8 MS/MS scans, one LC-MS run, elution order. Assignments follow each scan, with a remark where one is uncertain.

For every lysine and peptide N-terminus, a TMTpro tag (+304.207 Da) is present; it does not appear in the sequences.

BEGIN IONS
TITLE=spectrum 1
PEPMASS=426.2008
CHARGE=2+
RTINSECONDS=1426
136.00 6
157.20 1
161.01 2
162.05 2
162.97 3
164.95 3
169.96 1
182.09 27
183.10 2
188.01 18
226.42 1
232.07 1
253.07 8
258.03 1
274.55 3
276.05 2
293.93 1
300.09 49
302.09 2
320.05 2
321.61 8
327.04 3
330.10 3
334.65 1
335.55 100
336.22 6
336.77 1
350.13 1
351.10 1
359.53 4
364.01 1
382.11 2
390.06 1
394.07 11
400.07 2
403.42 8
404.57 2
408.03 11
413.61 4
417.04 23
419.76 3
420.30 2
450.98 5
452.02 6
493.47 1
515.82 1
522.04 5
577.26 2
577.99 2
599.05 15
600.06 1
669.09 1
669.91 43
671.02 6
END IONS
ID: unknown

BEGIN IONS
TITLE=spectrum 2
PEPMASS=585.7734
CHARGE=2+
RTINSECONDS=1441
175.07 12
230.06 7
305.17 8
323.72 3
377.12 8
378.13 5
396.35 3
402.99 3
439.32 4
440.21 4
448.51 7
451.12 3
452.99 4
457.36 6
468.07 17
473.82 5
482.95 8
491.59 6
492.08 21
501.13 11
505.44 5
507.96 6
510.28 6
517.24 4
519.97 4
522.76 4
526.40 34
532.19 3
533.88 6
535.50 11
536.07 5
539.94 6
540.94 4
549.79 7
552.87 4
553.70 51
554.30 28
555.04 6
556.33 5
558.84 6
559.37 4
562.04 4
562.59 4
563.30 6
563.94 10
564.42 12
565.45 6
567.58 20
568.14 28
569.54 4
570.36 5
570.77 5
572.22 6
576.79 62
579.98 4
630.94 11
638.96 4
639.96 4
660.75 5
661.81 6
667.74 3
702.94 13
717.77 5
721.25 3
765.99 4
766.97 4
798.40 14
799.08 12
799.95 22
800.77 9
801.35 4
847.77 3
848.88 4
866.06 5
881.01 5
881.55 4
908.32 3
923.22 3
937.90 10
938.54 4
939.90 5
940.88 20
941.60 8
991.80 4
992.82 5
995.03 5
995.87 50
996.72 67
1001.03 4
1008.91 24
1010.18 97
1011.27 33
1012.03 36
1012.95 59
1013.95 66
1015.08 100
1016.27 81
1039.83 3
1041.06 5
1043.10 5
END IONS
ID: unassigned

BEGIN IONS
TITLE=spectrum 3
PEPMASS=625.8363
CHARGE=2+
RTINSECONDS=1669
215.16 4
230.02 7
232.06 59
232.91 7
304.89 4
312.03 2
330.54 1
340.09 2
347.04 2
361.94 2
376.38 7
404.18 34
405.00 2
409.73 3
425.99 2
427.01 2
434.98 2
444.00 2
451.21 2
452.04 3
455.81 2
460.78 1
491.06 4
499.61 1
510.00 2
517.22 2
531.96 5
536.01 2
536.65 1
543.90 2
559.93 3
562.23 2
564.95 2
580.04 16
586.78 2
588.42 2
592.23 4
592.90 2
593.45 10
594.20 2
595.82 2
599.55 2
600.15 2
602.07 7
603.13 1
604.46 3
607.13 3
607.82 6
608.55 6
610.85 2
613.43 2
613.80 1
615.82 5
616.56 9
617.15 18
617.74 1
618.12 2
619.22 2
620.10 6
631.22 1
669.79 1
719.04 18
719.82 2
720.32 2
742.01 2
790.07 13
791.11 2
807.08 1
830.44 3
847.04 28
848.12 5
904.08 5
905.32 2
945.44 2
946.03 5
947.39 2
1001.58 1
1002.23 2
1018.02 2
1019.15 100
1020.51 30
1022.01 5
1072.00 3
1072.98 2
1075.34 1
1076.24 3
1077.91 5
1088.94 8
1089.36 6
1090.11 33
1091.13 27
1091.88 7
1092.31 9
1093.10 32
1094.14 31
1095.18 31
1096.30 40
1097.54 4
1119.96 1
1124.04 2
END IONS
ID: VSEVANDGR (fairly confident, 95%)
Assigned peaks: 1019.15 b7, 232.06 y2, 404.18 b1, 847.04 y8, 719.04 b4, 790.07 b5, 616.56 precursor-H2O++, 602.07 b3-H2O, 620.10 b3, 848.12 y8 isotope, 531.96 y5, 904.08 b6, 491.06 b2, 1076.24 b8, 791.11 b5 isotope, 405.00 b1 isotope, 1002.23 b7-NH3, 603.13 b3-H2O isotope

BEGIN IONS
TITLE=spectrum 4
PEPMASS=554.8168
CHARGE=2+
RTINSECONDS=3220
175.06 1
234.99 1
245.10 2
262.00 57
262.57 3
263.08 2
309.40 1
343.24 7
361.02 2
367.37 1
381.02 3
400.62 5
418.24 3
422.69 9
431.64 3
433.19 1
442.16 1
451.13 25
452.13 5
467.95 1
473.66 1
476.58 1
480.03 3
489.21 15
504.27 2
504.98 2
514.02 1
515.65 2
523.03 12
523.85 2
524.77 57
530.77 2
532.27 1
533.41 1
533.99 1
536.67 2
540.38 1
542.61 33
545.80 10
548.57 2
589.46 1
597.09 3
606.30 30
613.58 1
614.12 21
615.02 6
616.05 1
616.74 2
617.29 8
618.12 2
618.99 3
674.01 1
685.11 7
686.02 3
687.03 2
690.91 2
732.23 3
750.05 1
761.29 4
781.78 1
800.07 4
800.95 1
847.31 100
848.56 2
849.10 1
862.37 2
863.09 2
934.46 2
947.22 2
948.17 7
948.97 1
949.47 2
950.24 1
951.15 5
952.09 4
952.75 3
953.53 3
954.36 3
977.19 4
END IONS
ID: LNSLDSR (tentative, 40%) / none of these (tentative, 60%)
Assigned peaks: 847.31 b5, 262.00 y2, 545.80 precursor-H2O++, 418.24 b1, 504.27 a2

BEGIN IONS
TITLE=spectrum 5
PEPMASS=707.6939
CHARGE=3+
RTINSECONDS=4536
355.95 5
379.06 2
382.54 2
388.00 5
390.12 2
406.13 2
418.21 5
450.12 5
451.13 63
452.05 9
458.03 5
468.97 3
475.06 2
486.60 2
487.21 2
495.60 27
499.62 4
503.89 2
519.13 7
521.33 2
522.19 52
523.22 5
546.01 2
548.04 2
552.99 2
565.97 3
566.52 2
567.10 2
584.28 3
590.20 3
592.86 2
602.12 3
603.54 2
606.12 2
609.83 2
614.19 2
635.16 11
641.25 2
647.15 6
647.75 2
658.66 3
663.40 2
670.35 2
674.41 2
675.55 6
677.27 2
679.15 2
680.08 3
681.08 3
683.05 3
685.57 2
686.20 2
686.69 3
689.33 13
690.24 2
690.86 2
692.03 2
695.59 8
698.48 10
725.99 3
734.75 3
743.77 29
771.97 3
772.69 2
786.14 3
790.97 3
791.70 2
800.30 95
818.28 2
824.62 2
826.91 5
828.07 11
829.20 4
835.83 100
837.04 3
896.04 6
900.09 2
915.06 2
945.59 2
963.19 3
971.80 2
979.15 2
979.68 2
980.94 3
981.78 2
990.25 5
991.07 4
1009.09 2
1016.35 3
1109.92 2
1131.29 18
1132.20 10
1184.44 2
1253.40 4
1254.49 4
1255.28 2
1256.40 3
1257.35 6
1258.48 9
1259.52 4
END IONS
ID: unidentified

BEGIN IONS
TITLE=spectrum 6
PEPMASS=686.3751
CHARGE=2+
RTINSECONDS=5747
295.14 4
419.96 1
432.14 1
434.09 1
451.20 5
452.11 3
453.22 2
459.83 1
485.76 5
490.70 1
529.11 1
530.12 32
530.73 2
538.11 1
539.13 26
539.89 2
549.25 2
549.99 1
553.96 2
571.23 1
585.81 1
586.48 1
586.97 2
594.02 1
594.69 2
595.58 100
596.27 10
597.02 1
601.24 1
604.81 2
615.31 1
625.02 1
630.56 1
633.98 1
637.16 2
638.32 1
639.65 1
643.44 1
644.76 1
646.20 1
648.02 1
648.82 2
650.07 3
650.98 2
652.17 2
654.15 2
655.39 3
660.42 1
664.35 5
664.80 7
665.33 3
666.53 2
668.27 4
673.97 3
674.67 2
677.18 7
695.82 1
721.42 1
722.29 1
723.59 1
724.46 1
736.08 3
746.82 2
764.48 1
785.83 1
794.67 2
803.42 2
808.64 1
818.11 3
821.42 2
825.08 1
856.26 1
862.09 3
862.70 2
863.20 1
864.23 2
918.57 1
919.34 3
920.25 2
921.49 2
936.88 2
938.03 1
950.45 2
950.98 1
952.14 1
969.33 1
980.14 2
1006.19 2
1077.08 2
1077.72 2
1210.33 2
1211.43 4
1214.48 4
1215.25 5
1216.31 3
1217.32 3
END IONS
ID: unidentified

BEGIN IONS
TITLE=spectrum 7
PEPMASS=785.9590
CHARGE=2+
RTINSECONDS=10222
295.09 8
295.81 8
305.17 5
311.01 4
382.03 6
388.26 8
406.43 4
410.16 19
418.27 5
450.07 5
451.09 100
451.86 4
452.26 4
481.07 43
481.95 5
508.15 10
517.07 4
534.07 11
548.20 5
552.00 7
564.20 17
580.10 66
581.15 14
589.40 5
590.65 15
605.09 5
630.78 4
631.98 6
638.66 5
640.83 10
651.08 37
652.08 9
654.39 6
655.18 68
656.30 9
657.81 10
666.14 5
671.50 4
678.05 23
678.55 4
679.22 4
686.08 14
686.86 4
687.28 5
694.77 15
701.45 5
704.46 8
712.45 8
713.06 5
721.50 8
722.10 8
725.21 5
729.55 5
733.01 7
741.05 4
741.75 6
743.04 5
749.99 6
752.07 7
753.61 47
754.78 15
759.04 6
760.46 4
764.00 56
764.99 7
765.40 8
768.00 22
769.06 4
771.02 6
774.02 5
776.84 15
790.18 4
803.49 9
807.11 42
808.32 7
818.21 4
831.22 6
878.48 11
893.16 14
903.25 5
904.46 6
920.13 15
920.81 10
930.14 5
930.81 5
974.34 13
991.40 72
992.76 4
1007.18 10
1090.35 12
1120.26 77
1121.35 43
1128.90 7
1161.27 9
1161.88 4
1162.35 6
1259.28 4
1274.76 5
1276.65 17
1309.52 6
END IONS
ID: M[Oxidation]LQAENIK (tentative, 55%) / none of these (tentative, 45%)
Assigned peaks: 451.09 y1, 1120.26 b7, 764.00 b4, 1121.35 b7 isotope, 807.11 y4, 678.05 y3, 564.20 y2, 776.84 precursor-H2O++, 893.16 b5, 878.48 y5, 1007.18 b6, 764.99 b4 isotope, 790.18 y4-NH3

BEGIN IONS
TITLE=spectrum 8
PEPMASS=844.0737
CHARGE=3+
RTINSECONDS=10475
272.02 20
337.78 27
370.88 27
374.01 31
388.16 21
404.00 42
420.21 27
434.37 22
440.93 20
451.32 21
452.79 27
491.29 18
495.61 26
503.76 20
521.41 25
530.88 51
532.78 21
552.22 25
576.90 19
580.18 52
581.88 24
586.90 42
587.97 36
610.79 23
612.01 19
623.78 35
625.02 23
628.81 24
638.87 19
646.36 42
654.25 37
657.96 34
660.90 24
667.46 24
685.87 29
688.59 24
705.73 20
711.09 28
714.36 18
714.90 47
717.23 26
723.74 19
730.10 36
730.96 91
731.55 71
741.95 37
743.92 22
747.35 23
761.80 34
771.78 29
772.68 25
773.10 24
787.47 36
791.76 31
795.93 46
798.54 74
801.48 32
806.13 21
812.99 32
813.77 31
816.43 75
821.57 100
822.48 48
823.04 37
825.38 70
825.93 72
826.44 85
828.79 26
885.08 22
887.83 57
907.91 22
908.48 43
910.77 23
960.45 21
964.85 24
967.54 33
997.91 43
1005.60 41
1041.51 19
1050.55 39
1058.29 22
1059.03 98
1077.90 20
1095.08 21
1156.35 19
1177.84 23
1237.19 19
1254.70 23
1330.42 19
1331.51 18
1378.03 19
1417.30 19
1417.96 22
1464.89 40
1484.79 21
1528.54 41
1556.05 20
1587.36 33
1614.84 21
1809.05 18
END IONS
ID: no peptide assigned

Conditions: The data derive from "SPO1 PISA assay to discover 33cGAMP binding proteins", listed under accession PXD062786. Taxon: Bacillus phage SPO1. Sample conditions: material: phage-infected cell lysate; extract: soluble protein after heat treatment (PISA); multiplexed conditions: buffer control, 3′3′-cGAMP 200 µM, 3′3′-cGG 200 µM; heat gradient 48–58 °C. The proteins had been digested by trypsin. Tandem mass spectra were obtained on Orbitrap Eclipse by means of CID fragmentation. Fragment tolerance: 0.5 m/z.